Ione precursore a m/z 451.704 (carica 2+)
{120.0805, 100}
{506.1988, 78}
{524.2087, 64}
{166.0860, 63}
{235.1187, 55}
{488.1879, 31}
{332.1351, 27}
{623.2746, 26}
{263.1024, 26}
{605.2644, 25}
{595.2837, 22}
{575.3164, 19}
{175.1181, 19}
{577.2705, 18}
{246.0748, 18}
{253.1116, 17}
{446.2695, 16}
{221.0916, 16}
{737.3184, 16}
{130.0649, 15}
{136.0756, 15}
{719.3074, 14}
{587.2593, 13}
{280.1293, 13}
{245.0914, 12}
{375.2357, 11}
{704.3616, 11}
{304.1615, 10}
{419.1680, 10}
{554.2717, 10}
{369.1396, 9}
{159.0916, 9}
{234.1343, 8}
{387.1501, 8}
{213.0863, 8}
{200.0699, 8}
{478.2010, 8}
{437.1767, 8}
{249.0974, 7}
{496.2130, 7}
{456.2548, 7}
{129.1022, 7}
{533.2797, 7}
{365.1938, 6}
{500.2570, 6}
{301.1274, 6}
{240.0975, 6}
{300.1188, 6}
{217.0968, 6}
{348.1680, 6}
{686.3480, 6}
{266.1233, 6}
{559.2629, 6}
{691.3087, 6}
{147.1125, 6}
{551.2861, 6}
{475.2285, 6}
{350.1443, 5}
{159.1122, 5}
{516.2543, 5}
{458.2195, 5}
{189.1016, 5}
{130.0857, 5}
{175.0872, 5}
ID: HPDSSVNF, probability 99%
Modified residues: none | Elemental formula: C39H55N11O14 | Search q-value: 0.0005 | Neutral mass: 901.393 Da | Termini: one end was not made by the enzyme
Identified fragments:
mz,ion
120.0805,imm(F)
166.0860,y1
213.0863,PD internal
235.1187,b2
263.1024,y2-17
280.1293,y2
300.1188,PDS internal
332.1351,b3-18
350.1443,b3
387.1501,PDSS internal
419.1680,b4-18
437.1767,b4
496.2130,a5
506.1988,b5-18
524.2087,b5
595.2837,a6
605.2644,b6-18
623.2746,b6
719.3074,b7-18
737.3184,b7

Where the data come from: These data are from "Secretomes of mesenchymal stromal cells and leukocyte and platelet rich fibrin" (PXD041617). Species: Homo sapiens. Experimental condition: material: L-PRF conditioned medium; extract: conditioned medium, 3 kDa ultrafiltration. enzyme=trypsin. Spectra from LTQ Orbitrap Elite, fragmentation method HCD.